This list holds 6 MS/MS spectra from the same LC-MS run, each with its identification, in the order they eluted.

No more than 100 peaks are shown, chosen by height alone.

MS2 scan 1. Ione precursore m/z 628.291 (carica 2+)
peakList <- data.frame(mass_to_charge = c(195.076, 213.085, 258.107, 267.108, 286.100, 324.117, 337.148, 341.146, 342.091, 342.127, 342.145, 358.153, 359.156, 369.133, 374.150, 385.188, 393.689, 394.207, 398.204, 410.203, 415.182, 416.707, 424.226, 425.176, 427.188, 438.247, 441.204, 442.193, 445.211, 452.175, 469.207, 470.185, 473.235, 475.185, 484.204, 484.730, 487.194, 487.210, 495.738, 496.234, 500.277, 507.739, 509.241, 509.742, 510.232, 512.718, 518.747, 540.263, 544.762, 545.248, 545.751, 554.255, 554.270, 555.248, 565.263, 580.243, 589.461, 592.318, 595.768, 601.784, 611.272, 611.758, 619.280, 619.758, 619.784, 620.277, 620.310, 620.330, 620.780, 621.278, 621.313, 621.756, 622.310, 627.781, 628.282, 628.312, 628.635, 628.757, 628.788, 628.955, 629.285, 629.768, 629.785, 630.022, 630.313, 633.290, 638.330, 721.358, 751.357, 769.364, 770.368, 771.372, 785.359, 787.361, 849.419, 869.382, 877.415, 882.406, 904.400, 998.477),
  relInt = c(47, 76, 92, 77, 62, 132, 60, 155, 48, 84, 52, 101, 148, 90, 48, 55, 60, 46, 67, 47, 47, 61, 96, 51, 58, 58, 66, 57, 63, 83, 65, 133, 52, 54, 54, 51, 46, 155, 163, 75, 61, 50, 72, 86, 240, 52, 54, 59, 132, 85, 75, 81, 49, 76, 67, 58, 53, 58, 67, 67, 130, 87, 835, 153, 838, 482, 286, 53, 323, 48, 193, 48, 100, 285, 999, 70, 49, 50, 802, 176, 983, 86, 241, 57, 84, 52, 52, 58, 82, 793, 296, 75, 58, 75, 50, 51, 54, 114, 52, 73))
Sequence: QETQPGKEHAM
Est. probability: 0.99
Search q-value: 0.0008
Protein: NADPH-dependent aldehyde reductase 1, chloroplastic-like (LOC101506833, A0A1S2XVM2)
Observed mass: 1254.567 Da
Residues whose order the peaks leave open: Q1-E2, P5-K7, H9-M11
Fragment matches: [(619.78, "precursor-NH3++"), (619.28, "precursor-H2O++"), (769.36, "y7"), (770.37, "y7 iso1"), (620.31, "int(PGKEHA)"), (341.15, "b3-H2O"), (487.21, "b4"), (359.16, "b3"), (470.19, "b4-NH3"), (544.76, "b10-H2O++"), (358.15, "y3"), (258.11, "b2"), (509.74, "b9-NH3++"), (545.25, "b10-NH3++"), (342.13, "b3-NH3"), (751.36, "y7-H2O"), (267.11, "int(EH)"), (555.25, "y10-H2O++"), (545.75, "b10-NH3++ iso1"), (771.37, "y7 iso2"), (998.48, "y9"), (509.24, "b9-H2O++"), (441.20, "b8-NH3++"), (469.21, "b4-H2O"), (385.19, "b7++"), (487.19, "y4")]

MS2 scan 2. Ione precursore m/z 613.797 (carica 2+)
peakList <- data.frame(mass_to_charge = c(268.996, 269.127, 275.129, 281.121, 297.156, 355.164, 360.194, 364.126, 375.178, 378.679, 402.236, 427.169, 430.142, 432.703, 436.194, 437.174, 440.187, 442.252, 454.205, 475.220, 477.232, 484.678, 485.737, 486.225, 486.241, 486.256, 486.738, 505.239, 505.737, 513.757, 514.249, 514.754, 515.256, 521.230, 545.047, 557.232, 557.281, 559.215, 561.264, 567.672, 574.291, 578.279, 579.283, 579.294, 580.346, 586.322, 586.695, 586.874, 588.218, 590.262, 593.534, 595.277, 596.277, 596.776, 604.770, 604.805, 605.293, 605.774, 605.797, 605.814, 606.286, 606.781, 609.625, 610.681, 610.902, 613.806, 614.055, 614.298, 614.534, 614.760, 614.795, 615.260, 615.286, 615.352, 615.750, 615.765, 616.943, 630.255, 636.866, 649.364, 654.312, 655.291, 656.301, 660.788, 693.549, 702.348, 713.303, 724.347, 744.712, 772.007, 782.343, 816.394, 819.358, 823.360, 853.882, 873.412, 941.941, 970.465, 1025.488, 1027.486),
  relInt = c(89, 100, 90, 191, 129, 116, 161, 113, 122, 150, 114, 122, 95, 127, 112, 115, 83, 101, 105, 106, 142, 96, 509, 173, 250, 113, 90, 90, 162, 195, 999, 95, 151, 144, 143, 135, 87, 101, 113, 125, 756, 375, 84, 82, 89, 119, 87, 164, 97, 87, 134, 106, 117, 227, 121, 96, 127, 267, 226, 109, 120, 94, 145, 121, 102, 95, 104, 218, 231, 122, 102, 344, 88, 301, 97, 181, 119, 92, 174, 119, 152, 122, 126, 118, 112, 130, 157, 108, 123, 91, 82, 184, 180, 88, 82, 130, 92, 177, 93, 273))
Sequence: AQGPGNQVDQGR
Est. probability: 0.99
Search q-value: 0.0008
Protein: Seed biotin-containing protein SBP65 (LOC101504303, A0A1S2XET4)
Observed mass: 1225.579 Da
Residues whose order the peaks leave open: Q10-R12
Fragment matches: [(514.25, "y10++"), (574.29, "y5"), (485.74, "y9++"), (578.28, "y11++"), (1027.49, "y10"), (486.24, "y9++ iso1"), (816.39, "y7"), (970.47, "y9"), (505.74, "y10-NH3++"), (360.19, "y3"), (702.35, "y6"), (873.41, "y8"), (475.22, "y4"), (514.75, "y10++ iso1"), (505.24, "y10-H2O++")]

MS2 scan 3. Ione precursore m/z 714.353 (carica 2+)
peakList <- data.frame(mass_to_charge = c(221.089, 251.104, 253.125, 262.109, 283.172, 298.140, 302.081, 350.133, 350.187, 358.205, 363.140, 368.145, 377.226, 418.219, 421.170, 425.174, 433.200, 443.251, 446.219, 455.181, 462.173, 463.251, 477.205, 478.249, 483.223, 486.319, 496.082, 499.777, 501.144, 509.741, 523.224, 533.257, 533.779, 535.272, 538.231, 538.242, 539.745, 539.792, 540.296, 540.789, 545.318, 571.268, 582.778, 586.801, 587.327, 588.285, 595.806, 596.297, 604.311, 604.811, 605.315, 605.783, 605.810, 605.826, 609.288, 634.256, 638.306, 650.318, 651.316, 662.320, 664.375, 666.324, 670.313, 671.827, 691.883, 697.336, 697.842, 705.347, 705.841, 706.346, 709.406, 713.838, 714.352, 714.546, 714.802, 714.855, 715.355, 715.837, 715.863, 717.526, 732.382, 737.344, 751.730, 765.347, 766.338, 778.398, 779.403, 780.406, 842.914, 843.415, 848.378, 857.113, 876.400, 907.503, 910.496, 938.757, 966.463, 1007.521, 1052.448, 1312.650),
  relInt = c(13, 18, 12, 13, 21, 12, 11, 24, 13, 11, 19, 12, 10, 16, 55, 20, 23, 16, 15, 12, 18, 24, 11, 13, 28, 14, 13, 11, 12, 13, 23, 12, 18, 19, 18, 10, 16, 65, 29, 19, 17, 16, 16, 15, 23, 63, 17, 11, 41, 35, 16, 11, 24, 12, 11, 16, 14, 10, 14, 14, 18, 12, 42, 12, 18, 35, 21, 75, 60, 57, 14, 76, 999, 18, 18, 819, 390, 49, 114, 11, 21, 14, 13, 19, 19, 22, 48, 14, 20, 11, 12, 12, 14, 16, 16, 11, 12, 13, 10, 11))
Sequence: GYEATKDTVSSAAK
Est. probability: 0.99
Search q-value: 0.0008
Protein: Seed biotin-containing protein SBP65 (LOC101504303, A0A1S2XET4)
Observed mass: 1426.691 Da
Residues whose order the peaks leave open: G1-Y2, T5-K6, T8-V9, S10-A12, A13-K14
Fragment matches: [(714.35, "precursor++"), (714.86, "precursor++ iso1"), (715.36, "precursor++ iso2"), (705.35, "precursor-H2O++"), (539.79, "y11++"), (421.17, "b4"), (604.31, "y12++"), (604.81, "y12++ iso1"), (540.30, "y11++ iso1"), (483.22, "b9++"), (463.25, "y5"), (350.13, "b3"), (778.40, "y8"), (765.35, "b7"), (595.81, "y12-NH3++"), (605.32, "y12++ iso2"), (446.22, "y5-NH3"), (737.34, "a7"), (221.09, "b2"), (1007.52, "y10"), (848.38, "b8-H2O"), (358.21, "y4-H2O"), (605.78, "b12++"), (650.32, "b6")]

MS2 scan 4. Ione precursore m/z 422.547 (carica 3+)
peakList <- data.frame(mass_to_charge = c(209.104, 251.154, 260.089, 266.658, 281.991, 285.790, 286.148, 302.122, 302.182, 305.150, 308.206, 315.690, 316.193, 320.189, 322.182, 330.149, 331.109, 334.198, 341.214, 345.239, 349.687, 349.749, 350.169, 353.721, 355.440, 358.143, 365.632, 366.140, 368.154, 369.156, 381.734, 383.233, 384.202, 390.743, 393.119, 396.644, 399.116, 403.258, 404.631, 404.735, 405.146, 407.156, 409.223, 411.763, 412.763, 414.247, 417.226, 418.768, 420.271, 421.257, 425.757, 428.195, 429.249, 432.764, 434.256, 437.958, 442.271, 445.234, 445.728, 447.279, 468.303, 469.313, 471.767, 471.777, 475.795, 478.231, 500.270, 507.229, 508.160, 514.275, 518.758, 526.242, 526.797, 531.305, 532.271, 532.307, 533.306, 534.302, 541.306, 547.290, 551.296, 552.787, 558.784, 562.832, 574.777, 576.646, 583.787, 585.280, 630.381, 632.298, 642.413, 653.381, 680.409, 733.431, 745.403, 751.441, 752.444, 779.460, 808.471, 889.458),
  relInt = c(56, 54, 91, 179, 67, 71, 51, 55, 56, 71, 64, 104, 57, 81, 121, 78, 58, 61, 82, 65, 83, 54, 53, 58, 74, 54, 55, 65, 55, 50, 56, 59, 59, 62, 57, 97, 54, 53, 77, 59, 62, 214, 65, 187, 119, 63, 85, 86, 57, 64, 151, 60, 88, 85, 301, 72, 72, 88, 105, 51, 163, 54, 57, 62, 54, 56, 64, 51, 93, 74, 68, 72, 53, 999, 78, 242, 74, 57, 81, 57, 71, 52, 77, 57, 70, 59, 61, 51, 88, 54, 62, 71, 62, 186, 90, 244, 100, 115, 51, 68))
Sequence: TQFGSDVPMKR
Est. probability: 0.99
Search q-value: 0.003
Protein: NADPH-dependent aldehyde reductase 1, chloroplastic-like (LOC101506833, A0A1S2XVM2)
Observed mass: 1264.619 Da
Residues whose order the peaks leave open: T1-Q2, G4-S5, M9-R11
Fragment matches: [(531.31, "y4"), (434.26, "y3"), (532.31, "y4 iso1"), (407.16, "int(FGSD)"), (315.69, "y5++"), (260.09, "int(GSD)"), (745.40, "y6"), (445.23, "y8++"), (630.38, "y5"), (417.23, "y3-NH3"), (514.28, "y4-NH3"), (533.31, "y4 iso2"), (518.76, "y9++"), (889.46, "y8"), (316.19, "y5++ iso1")]

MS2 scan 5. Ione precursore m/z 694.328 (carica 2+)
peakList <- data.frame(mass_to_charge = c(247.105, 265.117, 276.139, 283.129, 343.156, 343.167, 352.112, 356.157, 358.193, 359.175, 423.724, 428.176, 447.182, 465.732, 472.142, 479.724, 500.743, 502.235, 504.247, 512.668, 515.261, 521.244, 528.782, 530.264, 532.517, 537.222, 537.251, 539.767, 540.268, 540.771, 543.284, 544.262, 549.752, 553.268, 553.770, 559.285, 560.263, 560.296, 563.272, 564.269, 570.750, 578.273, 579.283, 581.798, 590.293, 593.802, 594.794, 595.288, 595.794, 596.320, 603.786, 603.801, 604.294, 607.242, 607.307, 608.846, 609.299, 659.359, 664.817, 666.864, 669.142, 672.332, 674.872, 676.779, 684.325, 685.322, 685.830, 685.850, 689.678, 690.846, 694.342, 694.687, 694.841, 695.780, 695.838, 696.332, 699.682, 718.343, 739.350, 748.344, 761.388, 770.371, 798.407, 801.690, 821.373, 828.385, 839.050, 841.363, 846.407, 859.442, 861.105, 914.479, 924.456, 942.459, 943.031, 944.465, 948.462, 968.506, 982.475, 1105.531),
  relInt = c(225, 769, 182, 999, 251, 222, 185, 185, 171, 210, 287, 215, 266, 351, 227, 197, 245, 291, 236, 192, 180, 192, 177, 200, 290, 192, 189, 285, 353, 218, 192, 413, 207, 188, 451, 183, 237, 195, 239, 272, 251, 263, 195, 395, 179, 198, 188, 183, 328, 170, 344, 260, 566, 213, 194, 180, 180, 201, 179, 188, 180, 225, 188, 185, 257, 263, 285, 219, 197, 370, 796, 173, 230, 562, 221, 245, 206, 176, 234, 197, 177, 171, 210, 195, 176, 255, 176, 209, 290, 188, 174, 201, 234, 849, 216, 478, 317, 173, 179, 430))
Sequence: VDQPRTTGSYTY
Est. probability: 0.99
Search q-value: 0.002
Protein: Oleosin (LOC101488878, A0A1S2Y8R4)
Observed mass: 1386.641 Da
Residues whose order the peaks leave open: V1-Q3, P4-R5, G8-S9
Fragment matches: [(283.13, "y2"), (942.46, "b9"), (265.12, "y2-H2O"), (1105.53, "b10"), (544.26, "b10-H2O++"), (603.79, "b11++"), (685.83, "precursor-H2O++ iso1"), (578.27, "y10-H2O++"), (685.32, "precursor-H2O++"), (343.16, "b3"), (924.46, "b9-H2O"), (428.18, "y3-H2O"), (798.41, "b7"), (553.27, "b10++"), (594.79, "b11-H2O++"), (595.29, "b11-NH3++"), (596.32, "b5")]

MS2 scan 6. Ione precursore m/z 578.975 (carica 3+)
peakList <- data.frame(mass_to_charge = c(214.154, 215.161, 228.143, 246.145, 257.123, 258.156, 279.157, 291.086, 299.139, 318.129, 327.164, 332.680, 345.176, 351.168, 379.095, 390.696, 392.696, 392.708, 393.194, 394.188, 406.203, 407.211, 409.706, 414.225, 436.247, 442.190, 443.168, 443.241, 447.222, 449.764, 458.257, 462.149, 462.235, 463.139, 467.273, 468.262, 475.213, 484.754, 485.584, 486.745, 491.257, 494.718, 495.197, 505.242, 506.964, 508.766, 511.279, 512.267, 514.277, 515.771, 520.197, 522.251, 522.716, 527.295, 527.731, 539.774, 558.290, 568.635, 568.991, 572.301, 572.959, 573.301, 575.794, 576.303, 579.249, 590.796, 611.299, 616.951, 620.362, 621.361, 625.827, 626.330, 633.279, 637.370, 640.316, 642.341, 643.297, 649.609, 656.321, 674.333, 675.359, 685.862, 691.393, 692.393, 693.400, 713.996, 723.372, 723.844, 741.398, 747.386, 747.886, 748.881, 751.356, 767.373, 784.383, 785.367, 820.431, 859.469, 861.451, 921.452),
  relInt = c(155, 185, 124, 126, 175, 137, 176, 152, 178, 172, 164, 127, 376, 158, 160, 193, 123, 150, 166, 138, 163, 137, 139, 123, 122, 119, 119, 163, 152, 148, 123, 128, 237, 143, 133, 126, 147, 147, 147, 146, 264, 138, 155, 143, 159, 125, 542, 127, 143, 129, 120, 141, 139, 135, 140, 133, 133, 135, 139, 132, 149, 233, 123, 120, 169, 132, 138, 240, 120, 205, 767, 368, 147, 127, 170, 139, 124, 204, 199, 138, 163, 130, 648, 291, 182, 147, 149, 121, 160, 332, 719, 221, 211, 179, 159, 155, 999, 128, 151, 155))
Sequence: QIGSVTESIEAVRMSK
Est. probability: 0.90
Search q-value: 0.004
Observed mass: 1733.903 Da
Residues whose order the peaks leave open: Q1-I2, G3-S4, T6-I9, V12-R13, M14-K16
Fragment matches: [(820.43, "y7"), (625.83, "y11++"), (691.39, "y6"), (345.18, "int(GSVT)"), (626.33, "y11++ iso1"), (747.39, "y14++"), (692.39, "y6 iso1"), (573.30, "precursor-NH3+++"), (693.40, "y6 iso2"), (318.13, "int(TES)"), (675.36, "y12++"), (784.38, "b8-H2O"), (214.15, "a2"), (785.37, "b8-NH3"), (572.96, "precursor-H2O+++"), (685.86, "b13++"), (458.26, "y8-H2O++"), (620.36, "y5")]

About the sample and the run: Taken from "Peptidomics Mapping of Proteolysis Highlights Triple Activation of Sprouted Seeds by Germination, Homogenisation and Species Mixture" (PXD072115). The study examines how germination, homogenisation of sprouts and co-incubation of homogenates from different species enhance proteolysis of seed proteins. Peptides released from chickpea, lentil, mung bean and broccoli were profiled in soaked seeds, sprouted seeds, and homogenised sprouts incubated alone or mixed with other species. Endogenous peptides loaded on EvoTips; EvoSep One 30 samples-per-day method on a C18 Endurance column (15 cm), 44 min gradient; timsTOF Pro positive mode with TIMS and PASEF data-dependent acquisition, m/z 100-1700. What were the spectra measured on? timsTOF Pro.